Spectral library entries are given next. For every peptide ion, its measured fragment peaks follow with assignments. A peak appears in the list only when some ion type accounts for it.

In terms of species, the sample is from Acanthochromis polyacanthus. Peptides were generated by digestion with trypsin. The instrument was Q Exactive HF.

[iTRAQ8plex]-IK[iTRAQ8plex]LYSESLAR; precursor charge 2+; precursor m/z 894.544
102.055: 93 immonium E
112.087: 98 immonium R-NH3
136.076: 148 immonium Y
158.093: 109 y1-NH3
175.119: 1000 y1
246.156: 113 y2
305.210: 742 tag ion
390.299: 143 a1
418.294: 780 b1
446.271: 407 y4
662.343: 163 y6
825.408: 205 y7
850.591: 147 b2
886.028: 94 p-NH3++
938.495: 306 y8
1370.790: 338 y9
Reliability: secure, 99%

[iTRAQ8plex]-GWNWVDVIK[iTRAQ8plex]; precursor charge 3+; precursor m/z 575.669
159.091: 1000 immonium W
305.209: 324 tag ion
362.231: 199 b1
451.315: 785 y1
548.308: 70 b2
564.402: 311 y2
662.353: 689 b3
663.472: 52 y3
778.493: 173 y4
848.431: 216 b4
1062.531: 197 b6
Reliability: secure, 99%

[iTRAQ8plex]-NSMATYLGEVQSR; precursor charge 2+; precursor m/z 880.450
112.087: 54 immonium R-NH3
136.075: 133 immonium Y
158.092: 170 y1-NH3
175.119: 493 y1
187.071: 46 internal GE
228.132: 110 internal VQ
245.125: 71 y2-NH3
262.150: 154 y2
305.210: 152 tag ion
373.184: 58 y3-NH3
390.208: 152 y3
391.258: 129 a1
419.253: 1000 b1
478.292: 160 a2
488.269: 130 b2-H2O
489.278: 503 y4
506.286: 280 b2
609.326: 138 a3
618.312: 52 y5
619.313: 141 b3-H2O
637.325: 248 b3
675.340: 417 y6
708.364: 278 b4
788.423: 260 y7
791.399: 147 b5-H2O
809.408: 158 b5
951.499: 231 y8
972.471: 142 b6
1052.540: 324 y9
1085.563: 78 b7
1123.579: 375 y10
1125.557: 61 b8-NH3
1142.569: 50 b8
1254.600: 253 y11
1271.633: 153 b9
1341.654: 467 y12
Reliability: secure, 99%